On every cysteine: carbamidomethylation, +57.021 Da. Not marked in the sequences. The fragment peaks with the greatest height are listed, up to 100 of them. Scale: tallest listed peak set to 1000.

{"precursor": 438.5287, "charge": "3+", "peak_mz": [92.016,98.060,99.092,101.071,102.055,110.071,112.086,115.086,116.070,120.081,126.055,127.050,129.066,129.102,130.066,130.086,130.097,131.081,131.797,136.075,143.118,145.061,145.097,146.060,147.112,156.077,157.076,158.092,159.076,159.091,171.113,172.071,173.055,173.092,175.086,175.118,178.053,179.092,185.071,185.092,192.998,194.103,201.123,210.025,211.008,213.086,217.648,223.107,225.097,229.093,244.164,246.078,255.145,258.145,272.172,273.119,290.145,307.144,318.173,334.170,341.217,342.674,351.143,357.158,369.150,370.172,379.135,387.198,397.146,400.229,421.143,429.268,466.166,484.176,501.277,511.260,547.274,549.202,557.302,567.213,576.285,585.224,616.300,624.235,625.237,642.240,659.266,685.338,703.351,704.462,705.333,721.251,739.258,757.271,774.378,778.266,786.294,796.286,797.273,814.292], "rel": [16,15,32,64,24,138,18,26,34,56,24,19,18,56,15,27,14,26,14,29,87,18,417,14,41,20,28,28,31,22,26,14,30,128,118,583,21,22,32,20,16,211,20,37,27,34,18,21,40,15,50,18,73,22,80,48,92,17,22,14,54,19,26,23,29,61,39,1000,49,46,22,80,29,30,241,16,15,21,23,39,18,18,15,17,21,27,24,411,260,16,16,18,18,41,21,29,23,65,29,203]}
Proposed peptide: DGSHSTGDGIPDR (prob. 0.99)
Molecular formula: C51H80N18O23 | Calculated monoisotopic mass: 1312.5644 Da | Matched intensity: 49% | Backbone bonds with an ion: 10 of 12 | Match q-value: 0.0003 | From protein: Immunoglobulin lambda variable 3 (Iglv3, A0A0B4J1K5) | Residues: 72-84 | Taxon: Mus musculus | Measured neutral mass: 1312.564 Da | Order not fixed by the main ion series: D1-G2, S3-H4
Matched peaks:
- 387.20: y3
- 175.12: y1
- 194.10: y3++
- 814.29: b9
- 110.07: imm H
- 290.15: y2
- 143.12: internal GI-CO
- 796.29: b9-H2O
- 370.17: y3-NH3
- 397.15: b4
- 273.12: y2-NH3
- 757.27: b8
- 225.10: internal SH
- 567.21: b6-H2O
- 379.14: b8++
- 213.09: internal PD
- 159.08: internal TG
- 173.06: b2
- 484.18: b5
- 466.17: b5-H2O
- 369.15: a4
- 158.09: y1-NH3
- 642.24: b7
- 171.11: internal GI
- 131.08: internal TG-CO
- 786.29: a9
- 557.30: y5
- 185.09: internal PD-CO
- 112.09: imm R-NH3
- 145.06: a2
- 739.26: b8-H2O
- 585.22: b6
- 624.24: b7-H2O

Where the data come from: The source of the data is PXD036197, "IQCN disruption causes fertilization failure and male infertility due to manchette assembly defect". Species of origin: Mus musculus. Conditions of this sample: strain: C57BL/6J; material: testis; time: 8 weeks of age; extract: calmodulin immunoprecipitation eluate. Protease: trypsin. The instrument used was Q Exactive HF. The software merged each recognised isotope cluster into one peak at charge 1.